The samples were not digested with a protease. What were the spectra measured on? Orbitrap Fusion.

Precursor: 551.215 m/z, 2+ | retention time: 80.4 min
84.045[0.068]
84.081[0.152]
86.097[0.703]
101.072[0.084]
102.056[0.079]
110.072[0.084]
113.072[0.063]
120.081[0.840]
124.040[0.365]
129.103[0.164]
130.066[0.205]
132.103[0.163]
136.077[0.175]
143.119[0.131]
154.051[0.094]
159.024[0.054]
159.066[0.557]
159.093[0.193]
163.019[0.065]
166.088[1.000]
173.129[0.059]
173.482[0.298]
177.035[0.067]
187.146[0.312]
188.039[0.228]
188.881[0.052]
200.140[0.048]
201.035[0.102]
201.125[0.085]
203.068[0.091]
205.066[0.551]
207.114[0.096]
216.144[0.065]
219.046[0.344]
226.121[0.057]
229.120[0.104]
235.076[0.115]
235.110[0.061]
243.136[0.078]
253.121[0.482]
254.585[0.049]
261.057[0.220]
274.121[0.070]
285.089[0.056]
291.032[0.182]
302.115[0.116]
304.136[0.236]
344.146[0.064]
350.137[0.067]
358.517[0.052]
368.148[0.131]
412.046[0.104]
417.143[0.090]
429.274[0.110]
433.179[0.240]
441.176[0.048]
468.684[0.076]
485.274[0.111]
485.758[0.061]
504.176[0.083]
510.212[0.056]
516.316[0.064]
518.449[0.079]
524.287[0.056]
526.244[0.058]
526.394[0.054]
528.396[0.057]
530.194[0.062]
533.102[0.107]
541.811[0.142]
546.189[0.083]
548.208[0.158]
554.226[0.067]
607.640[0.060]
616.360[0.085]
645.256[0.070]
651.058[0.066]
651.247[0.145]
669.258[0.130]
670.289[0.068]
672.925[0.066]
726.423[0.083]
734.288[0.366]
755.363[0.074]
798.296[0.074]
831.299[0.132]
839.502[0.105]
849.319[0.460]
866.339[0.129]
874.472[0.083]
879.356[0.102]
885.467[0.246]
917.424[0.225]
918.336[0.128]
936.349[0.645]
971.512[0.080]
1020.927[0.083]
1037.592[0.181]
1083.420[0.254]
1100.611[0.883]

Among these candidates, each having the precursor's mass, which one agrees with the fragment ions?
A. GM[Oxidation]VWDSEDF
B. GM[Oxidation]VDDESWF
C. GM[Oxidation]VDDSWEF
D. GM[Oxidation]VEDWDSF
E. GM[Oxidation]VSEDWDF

D, GM[Oxidation]VEDWDSF. Number of matched b and y ions: 5 for A, 5 for B, 5 for C, 13 for D and 5 for E.

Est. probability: 99%
Fragment ions:
166.088 y1 +F
253.121 y2 +S
368.148 y3 +D
554.226 y4 +W
669.258 y5 +D
798.296 y6 +E
205.066 b2 +GM[Oxidation]
304.136 b3 +V
433.179 b4 +E
548.208 b5 +D
734.288 b6 +W
849.319 b7 +D
936.349 b8 +S
235.110 y2-H2O
350.137 y3-H2O
651.247 y5-H2O
879.356 y7-H2O
530.194 b5-H2O
670.289 b6-CH4SO
831.299 b7-H2O
918.336 b8-H2O
344.146 VED internal
417.143 DWD internal
504.176 DWDS internal
546.189 EDWD internal
84.045 imm(E-H2O)
102.056 imm(E)
120.081 imm(F)
159.093 imm(W)